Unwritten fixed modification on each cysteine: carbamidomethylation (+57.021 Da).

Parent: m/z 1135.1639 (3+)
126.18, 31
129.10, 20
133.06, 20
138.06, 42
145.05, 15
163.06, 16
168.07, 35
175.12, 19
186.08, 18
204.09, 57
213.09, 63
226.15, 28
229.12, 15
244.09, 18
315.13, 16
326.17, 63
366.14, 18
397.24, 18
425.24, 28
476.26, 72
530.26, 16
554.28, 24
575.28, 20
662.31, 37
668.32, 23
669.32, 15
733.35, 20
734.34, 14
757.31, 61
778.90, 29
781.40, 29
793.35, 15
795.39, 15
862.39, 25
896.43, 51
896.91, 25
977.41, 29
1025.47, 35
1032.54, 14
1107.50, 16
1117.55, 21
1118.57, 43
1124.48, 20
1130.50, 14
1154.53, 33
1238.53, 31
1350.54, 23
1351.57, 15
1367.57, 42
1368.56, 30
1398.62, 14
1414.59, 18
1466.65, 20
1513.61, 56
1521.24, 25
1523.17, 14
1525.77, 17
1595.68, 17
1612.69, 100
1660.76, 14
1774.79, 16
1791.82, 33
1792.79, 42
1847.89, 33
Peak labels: 133.06: y1, 575.28: y5, 662.31: y6, 733.35: y7, 862.39: y8, 977.41: y9, 1124.48: y10, 1238.53: y11, 1367.57: y12, 1466.65: y13, 1791.82: y16, 668.32: b6, 781.40: b7, 896.43: b8, 1025.47: b9, 1154.53: b10, 1513.61: b13, 757.31: b13^2+, 1612.69: b14, 315.13: y3-18, 1350.54: y12-17, 1774.79: y16-17, 1595.68: b14-17, 213.09: int PD, 226.15: int PK, 229.12: int DI, 244.09: int EN, 326.17: int PDL, 425.24: int VPDL, 554.28: int PDLVE
Rank 1: TPKPEDIDEEEDDVPDLVENFDEASKNEAN - 99%
Calculated mass: 3402.4747 Da; Matched intensity: 55%; Cleavages seen: 17 of 29; From protein: Transcription factor BTF3 homolog 4 (BTF3L4, Q2KIY7); Species: Bos taurus; Observed mass: 3402.470 Da; Order not fixed by the main ion series: T1-D6, E11-D13, P15-L17, K26-A29

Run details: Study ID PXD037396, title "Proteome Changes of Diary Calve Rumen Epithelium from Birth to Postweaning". Taxonomy: Bos taurus. Recorded for this sample: strain: Holstein; material: rumen epithelium. Digestion: trypsin. Which instrument and fragmentation? Q Exactive HF and HCD.